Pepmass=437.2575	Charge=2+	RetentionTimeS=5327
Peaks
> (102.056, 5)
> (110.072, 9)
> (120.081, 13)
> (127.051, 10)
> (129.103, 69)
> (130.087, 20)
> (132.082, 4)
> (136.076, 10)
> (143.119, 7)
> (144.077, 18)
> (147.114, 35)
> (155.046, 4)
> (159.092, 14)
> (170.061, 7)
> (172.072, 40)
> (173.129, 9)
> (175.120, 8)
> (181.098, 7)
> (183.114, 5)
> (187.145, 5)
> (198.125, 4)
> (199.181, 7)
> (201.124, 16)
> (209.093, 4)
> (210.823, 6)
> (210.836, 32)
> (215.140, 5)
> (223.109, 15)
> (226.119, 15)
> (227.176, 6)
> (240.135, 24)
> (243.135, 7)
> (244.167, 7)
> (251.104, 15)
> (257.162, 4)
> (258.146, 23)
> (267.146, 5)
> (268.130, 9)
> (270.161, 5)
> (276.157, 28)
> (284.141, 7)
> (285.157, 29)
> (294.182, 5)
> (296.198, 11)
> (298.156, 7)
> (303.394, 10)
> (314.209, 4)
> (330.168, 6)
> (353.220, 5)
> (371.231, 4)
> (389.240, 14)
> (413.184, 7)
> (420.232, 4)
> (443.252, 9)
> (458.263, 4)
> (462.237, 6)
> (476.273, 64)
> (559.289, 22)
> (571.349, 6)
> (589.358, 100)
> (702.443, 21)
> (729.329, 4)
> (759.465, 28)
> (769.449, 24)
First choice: NGLLSLEK, 0.99
Molecular formula: C38H68N10O13
Monoisotopic mass: 872.4967 Da
Precursor error: +4.2 ppm
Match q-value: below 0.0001
Measured neutral mass: 872.500 Da
Order not fixed by the main ion series: none
Marked peaks:
102.056 immonium E
129.103 y1-H2O+
130.087 y1-NH3+
144.077 a2+
147.114 y1+
155.046 b2-NH3+
172.072 b2+
173.129 internal-LS-CO
183.114 internal-LS-H2O
199.181 internal-LL-CO
201.124 internal-LS
215.140 internal-LE-CO
227.176 internal-LL
243.135 internal-LE
257.162 a3+
258.146 y2-H2O+
267.146 b3-H2O+
268.130 b3-NH3+
276.157 y2+
285.157 b3+
296.198 internal-LLS-H2O
314.209 internal-LLS
330.168 internal-SLE
371.231 y3-H2O+
389.240 y3+
443.252 internal-LSLE
458.263 y4-H2O+
476.273 y4+
571.349 y5-H2O+
589.358 y5+
702.443 y6+
759.465 y7+

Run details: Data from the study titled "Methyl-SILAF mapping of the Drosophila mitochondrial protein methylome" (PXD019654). Origin (species): Drosophila melanogaster. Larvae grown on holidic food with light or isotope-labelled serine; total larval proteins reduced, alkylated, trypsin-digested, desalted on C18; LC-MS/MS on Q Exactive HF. Cleavage enzyme: trypsin. Fragmentation type: HCD.